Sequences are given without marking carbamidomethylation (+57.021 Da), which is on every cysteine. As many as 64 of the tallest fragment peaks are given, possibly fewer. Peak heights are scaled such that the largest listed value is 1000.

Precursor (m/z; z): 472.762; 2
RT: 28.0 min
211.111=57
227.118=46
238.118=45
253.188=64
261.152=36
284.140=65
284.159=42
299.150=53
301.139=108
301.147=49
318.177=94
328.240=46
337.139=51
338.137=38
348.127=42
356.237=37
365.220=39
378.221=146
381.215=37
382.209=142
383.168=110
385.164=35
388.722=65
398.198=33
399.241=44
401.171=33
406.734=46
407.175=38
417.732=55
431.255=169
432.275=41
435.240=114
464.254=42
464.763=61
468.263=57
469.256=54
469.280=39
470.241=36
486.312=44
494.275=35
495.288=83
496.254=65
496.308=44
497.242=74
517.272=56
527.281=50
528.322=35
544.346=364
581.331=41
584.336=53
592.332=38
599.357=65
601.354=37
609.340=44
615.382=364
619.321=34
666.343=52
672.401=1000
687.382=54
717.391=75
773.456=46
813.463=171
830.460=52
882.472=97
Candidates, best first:
1. GGGTGALIGNK	very strong, 99%
Modifications: none | Matched intensity: 52% | Bond coverage: 8 of 10 | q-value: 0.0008 | Measured neutral mass: 943.509 Da | Peptide ends: one end was not made by the enzyme | Residues whose order the peaks leave open: N10-K11
Interpreted peaks: {"y7": 672.401, "y5": 544.346, "y6": 615.382, "y4": 431.255, "y8-H2O²⁺": 378.221, "y10-H2O²⁺": 435.240, "b6-H2O": 383.168, "y3": 318.177, "b7-H2O": 496.254, "y9": 830.460, "y3-NH3": 301.147, "y8": 773.456, "y9-H2O²⁺": 406.734, "b8-H2O": 609.340, "precursor-NH3²⁺": 464.254, "y2": 261.152, "b6": 401.171}

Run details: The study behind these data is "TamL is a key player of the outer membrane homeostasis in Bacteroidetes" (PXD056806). The sample material stems from Flavobacterium johnsoniae. Sample details: medium: CYE medium. The enzyme used for digestion was trypsin. Instrument of acquisition: timsTOF Pro.